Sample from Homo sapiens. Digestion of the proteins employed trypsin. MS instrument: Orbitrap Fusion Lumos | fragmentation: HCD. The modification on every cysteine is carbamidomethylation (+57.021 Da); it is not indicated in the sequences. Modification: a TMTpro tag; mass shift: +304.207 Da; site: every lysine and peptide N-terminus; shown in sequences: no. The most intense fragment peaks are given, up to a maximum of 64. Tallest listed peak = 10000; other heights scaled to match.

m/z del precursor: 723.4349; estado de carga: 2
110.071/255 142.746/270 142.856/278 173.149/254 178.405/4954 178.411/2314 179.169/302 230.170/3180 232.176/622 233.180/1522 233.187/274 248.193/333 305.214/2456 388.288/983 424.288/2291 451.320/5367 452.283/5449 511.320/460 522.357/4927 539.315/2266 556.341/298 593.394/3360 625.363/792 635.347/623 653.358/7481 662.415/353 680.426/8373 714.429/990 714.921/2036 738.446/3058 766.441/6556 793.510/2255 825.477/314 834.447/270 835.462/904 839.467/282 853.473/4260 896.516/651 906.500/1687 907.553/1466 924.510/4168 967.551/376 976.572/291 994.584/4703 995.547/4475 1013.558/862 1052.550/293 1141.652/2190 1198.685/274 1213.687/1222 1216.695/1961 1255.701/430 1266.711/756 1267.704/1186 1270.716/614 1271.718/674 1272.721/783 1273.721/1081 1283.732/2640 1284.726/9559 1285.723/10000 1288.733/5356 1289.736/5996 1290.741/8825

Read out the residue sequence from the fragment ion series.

From precursor m/z 723.4349 and charge 2+, the neutral mass comes to 1444.855 Da.

In the y series, reading runs from the C-terminus and begins at water plus a proton (19.018):
y1 451.320: +432.302 = K(+304.21)
y2 522.357: +71.037 = A
y3 593.394: +71.037 = A
y4 680.426: +87.032 = S
y5 793.510: +113.084 = L/I
y6 907.553: +114.043 = N
y7 994.584: +87.031 = S
Beyond the last y ion, up to the whole peptide (MH+): 451.28 = F with the terminal +304.21

Series: b; read from: N-terminus; start: a proton (1.007):
b1 452.283: +451.276 = F with the terminal +304.21
b2 539.315: +87.032 = S
b3 653.358: +114.043 = N
b4 766.441: +113.083 = L/I
b5 853.473: +87.032 = S
b6 924.510: +71.037 = A
b7 995.547: +71.037 = A
MH+ less water exceeds the last b ion by 432.30, corresponding to K(+304.21)

Result: FSNISAAK, 1444.854 Da (calculated). The mass differences alone cannot distinguish L from I.

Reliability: 0.99
Peak labels: y(1) (451.320); y(2) (522.357); y(3) (593.394); y(4) (680.426); y(5) (793.510); y(6) (907.553); y(7) (994.584); b(1) (452.283); b(2) (539.315); b(3) (653.358); b(4) (766.441); b(5) (853.473); b(6) (924.510); b(7) (995.547); y(4)-H2O (662.415); y(7)-H2O (976.572); b(3)-H2O (635.347); b(5)-H2O (835.462); b(6)-H2O (906.500); a(1) (424.288); a(2) (511.320); a(3) (625.363); a(4) (738.446); a(5) (825.477); a(6) (896.516); a(7) (967.551); parent-H2O^2 (714.429); parent-NH3^2 (714.921); intact tag (305.214)